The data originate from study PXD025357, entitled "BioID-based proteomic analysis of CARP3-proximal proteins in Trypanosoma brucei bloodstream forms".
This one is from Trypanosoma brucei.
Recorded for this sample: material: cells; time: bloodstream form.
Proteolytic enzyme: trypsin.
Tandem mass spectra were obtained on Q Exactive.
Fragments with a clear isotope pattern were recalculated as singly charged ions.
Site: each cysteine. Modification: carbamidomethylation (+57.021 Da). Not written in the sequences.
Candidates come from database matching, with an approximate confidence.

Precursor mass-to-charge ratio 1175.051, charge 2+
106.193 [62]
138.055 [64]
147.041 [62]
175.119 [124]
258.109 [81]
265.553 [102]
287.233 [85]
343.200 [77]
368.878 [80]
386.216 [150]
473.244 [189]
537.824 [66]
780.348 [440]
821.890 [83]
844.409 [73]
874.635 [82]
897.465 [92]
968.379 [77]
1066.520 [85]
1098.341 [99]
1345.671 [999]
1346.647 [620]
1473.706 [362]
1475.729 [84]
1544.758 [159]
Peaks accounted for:
175.119 → y1 +R
386.216 → y3 +PN
473.244 → y4 +S
780.348 → y6 +CF
1345.671 → y11
1473.706 → y13 +GA
1544.758 → y14 +A
258.109 → b3 +GEA
Rank 1: GEALSEM[Oxidation]AAGAPINQICFSPNR (0.90)
Calculated monoisotopic mass: 2348.0889 Da | Share of listed intensity explained: 57% | Bond coverage: 8 of 21 | Precursor neutral mass: 2348.087 Da